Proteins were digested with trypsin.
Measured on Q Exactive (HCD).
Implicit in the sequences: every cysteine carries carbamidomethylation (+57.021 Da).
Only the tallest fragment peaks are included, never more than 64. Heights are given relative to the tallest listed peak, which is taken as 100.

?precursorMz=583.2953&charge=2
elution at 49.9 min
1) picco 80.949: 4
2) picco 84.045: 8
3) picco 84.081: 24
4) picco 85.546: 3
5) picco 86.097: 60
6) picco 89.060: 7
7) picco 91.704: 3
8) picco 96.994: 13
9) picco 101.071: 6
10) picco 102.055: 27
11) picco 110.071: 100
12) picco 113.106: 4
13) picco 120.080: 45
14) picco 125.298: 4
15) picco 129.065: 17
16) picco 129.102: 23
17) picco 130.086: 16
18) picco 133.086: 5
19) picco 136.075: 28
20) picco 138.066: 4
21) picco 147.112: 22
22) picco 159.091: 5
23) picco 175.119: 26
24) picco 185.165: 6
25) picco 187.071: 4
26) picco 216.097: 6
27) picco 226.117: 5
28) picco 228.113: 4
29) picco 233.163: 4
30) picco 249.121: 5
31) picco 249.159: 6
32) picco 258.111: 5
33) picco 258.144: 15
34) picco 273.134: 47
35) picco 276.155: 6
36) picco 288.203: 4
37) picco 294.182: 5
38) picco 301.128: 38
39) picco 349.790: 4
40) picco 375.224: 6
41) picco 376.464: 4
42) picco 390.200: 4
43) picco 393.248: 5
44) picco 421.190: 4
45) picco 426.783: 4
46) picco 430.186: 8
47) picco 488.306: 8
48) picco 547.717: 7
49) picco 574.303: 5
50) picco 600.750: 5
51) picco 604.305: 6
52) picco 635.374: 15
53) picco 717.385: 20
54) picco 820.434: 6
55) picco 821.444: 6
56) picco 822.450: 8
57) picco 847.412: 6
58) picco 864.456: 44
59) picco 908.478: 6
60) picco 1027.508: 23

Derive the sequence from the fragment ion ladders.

In neutral form, the 2+ precursor at m/z 583.2953 has a mass of 1164.576 Da.

Start at 19.018 (water plus a proton) and follow the y series from the C-terminus:
y1 147.112: +128.094 = K
y2 276.155: +129.043 = E
y3 375.224: +99.069 = V
y4 488.306: +113.082 = L/I
y5 635.374: +147.068 = F
y6 821.444: +186.070 = W
y7 908.478: +87.034 = S
From the last y ion to the whole peptide (MH+): 257.11 = a gap that could be A + W, or E + Q

Reading the b ions from the N-terminus, with a proton (1.007) as the start:
b ion 129.065: +128.058 = a gap that could be Q, or A + G
b ion 258.111: +129.046 = E

Together the steps give [gap 128.058]ESWFLVEK, with each open stretch written as its mass. I and L are not distinguished.

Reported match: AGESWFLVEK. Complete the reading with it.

- AG: calculated 128.059, observed 128.058
The whole peptide comes to 1164.582 Da, against 1164.576 measured.

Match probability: 99%
Matched peaks:
ion	m/z
imm. E-H2O	84.045
imm. K-NH3	84.081
imm. L/I	86.097
a(2)+	101.071
imm. E	102.055
imm. F	120.080
b(2)+	129.065
y(1)-H2O+	129.102
y(1)-NH3+	130.086
y(1)+	147.112
imm. W	159.091
b(3)+	258.111
y(2)-H2O+	258.144
y(2)+	276.155
y(3)+	375.224
y(4)+	488.306
y(5)+	635.374
y(6)+	821.444
y(7)+	908.478